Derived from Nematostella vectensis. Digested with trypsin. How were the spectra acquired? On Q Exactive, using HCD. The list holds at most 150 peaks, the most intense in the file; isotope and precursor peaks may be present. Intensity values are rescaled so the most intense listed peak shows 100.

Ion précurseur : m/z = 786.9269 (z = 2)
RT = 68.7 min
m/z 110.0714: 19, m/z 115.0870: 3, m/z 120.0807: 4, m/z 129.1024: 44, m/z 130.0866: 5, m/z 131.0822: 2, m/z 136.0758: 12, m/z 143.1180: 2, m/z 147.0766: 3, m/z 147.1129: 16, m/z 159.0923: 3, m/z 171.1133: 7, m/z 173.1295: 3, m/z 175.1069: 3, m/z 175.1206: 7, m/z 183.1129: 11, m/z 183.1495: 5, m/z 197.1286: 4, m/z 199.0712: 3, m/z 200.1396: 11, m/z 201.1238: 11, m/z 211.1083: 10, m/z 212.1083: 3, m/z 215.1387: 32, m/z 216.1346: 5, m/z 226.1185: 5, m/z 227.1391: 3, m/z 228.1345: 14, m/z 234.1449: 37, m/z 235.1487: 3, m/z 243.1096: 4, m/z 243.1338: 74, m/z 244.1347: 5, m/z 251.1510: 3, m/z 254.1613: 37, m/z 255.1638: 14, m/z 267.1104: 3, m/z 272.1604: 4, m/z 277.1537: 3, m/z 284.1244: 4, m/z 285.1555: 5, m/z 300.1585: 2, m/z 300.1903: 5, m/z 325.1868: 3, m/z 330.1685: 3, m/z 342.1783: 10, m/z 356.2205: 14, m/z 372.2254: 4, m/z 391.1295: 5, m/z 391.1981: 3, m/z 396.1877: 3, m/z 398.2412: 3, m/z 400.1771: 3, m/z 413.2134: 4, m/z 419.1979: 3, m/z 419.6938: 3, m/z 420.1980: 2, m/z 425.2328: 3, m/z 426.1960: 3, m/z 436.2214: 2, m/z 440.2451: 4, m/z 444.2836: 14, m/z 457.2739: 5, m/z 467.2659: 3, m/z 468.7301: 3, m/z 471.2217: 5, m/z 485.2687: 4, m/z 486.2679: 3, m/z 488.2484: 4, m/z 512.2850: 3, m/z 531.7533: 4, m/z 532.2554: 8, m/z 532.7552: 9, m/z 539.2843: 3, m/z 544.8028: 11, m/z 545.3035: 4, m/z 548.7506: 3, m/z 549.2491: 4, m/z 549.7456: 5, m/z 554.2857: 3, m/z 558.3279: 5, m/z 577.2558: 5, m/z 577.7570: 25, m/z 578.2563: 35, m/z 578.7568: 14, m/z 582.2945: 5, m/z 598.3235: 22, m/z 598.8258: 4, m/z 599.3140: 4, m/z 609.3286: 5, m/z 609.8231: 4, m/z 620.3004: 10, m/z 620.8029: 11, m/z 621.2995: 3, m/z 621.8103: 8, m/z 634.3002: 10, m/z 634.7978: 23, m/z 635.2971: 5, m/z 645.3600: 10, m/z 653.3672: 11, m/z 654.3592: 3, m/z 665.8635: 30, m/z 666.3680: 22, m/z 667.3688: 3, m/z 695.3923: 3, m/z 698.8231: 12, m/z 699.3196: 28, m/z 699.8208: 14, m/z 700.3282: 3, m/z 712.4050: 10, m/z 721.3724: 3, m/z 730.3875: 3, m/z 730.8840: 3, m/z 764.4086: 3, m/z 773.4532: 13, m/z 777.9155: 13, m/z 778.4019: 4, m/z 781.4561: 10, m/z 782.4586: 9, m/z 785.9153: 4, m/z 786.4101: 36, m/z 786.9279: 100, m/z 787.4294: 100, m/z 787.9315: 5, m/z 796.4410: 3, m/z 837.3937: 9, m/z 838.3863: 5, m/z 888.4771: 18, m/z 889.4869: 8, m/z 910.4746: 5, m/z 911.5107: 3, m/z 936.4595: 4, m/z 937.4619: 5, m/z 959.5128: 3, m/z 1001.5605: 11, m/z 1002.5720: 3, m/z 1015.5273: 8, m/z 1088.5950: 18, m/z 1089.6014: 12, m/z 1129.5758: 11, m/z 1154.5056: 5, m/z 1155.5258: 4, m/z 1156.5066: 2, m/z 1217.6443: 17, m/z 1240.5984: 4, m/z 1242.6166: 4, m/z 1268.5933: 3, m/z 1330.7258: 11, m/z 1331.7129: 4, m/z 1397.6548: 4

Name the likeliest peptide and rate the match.
1) LEIESIDKSNPISK 99%

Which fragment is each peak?
129.1024 → y1-H2O
130.0866 → y1-NH3
147.1129 → y1
215.1387 → a2
216.1346 → y2-H2O
234.1449 → y2
235.1487 → y2 isotope
243.1338 → b2
244.1347 → b2 isotope
325.1868 → internal NPI
330.1685 → internal IES
356.2205 → b3
444.2836 → y4
485.2687 → b4
486.2679 → b4 isotope
544.8028 → y10^2
545.3035 → y10^2 isotope
554.2857 → b5-H2O
558.3279 → y5
609.3286 → y11^2
645.3600 → y6
665.8635 → y12^2
666.3680 → y12^2 isotope
721.3724 → y13-H2O^2
730.3875 → y13^2
730.8840 → y13^2 isotope
773.4532 → y7
777.9155 → precursor-H2O^2
778.4019 → precursor-NH3^2
786.9279 → precursor^2
787.4294 → precursor^2 isotope
787.9315 → precursor^2 2nd isotope
888.4771 → y8
889.4869 → y8 isotope
910.4746 → b8-H2O
1001.5605 → y9
1002.5720 → y9 isotope
1015.5273 → b9
1088.5950 → y10
1089.6014 → y10 isotope
1129.5758 → b10
1217.6443 → y11
1330.7258 → y12

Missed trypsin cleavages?
No cut occurred after K8, so the count is 1.

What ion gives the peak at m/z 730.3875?
m/z 730.3875, ion y13^2, the last 13 residues (EIESIDKSNPISK), charge 2+.

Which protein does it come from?
Vacuolar protein sorting-associated protein 35 (NEMVEDRAFT_v1g161846, A7RRD4), residues 355 to 368.